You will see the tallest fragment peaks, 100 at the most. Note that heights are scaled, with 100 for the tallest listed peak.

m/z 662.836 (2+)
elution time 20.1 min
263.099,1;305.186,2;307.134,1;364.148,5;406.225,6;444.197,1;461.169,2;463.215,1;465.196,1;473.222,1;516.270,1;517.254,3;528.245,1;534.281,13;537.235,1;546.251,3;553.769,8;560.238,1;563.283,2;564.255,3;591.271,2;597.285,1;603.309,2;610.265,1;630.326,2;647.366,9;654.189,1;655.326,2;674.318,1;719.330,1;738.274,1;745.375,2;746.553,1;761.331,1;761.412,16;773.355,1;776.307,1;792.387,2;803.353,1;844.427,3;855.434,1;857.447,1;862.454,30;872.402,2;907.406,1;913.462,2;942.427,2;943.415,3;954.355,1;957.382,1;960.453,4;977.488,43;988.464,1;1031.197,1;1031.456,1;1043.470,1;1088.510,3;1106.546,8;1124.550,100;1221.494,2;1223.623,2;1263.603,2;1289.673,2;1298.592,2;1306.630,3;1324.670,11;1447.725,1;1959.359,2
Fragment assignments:
m/z 263.099: internal FD
m/z 305.186: y3
m/z 364.148: internal FDT
m/z 406.225: y4
m/z 463.215: b4
m/z 516.270: y5-H2O
m/z 517.254: y5-NH3
m/z 534.281: y5
m/z 546.251: b5-H2O
m/z 553.769: y10-H2O^2
m/z 564.255: b5
m/z 603.309: y11-H2O^2
m/z 630.326: y6-NH3
m/z 647.366: y6
m/z 761.412: y7
m/z 844.427: y8-H2O
m/z 862.454: y8
m/z 960.453: y9-NH3
m/z 977.488: y9
m/z 1106.546: y10-H2O
m/z 1124.550: y10
m/z 1223.623: y11
m/z 1324.670: prec
Assignment: TVFDTNIQTSAK
Est. probability: 99%
Calculated monoisotopic mass: 1323.6670 Da | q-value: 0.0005 | Protein match: Peptidyl-prolyl cis-trans isomerase FKBP3 (FKBP3, Q00688) | Location: 143-154 | Taxon: Homo sapiens

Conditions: Organism of origin: Homo sapiens. Sample conditions: material: pleural effusion cells; clinical group: epithelioid malignant pleural mesothelioma; extract: HLA class I peptides (W6/32 immunoprecipitation). Measurement was carried out with no protease digestion. Spectra were acquired on Bruker Daltonics timsTOF series.